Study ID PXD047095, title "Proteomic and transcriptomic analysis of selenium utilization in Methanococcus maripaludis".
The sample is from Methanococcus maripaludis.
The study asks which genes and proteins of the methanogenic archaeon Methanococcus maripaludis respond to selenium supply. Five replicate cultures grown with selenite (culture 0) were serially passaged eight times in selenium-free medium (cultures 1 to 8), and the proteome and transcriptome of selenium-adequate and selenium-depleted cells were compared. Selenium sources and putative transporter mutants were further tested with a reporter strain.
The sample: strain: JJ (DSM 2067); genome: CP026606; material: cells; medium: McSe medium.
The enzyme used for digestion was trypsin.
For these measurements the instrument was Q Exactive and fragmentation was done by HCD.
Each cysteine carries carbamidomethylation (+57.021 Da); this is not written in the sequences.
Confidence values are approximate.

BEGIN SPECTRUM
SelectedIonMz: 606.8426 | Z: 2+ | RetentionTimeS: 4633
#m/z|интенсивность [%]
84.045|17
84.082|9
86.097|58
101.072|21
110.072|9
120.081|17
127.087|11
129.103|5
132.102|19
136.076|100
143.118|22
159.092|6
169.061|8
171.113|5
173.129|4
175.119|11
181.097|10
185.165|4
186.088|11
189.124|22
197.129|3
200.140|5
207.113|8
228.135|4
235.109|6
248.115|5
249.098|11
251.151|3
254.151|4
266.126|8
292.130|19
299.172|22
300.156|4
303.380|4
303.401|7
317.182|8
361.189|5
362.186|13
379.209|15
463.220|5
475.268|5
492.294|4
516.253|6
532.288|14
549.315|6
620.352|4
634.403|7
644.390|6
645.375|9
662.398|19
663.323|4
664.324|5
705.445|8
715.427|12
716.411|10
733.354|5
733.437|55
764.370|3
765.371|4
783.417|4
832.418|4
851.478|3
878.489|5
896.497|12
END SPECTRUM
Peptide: QHLLGLAYQGL - 99%
Formula: C56H89N15O15 | Precursor mass error: +3.6 ppm | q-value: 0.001
Labelled peaks: y1+ = 132.102, y2+ = 189.124, y3+ = 317.182, b2+ = 266.126, b3+ = 379.209, b4+ = 492.294, b5+ = 549.315, b6+ = 662.398, b7+ = 733.437, b8+ = 896.497, y2-H2O+ = 171.113, y3-H2O+ = 299.172, y3-NH3+ = 300.156, y4-NH3+ = 463.220, b2-H2O+ = 248.115, b2-NH3+ = 249.098, b3-NH3+ = 362.186, b4-NH3+ = 475.268, b5-NH3+ = 532.288, b6-H2O+ = 644.390, b6-NH3+ = 645.375, b7-H2O+ = 715.427, b7-NH3+ = 716.411, b8-H2O+ = 878.489, a1+ = 101.072, a6+ = 634.403, a7+ = 705.445, internal QG = 186.088, internal AY-CO = 207.113, internal AY = 235.109, internal HL = 251.151, internal YQ = 292.130, imm(Q-NH3) = 84.045, imm(L/I) = 86.097, imm(H) = 110.072, imm(Y) = 136.076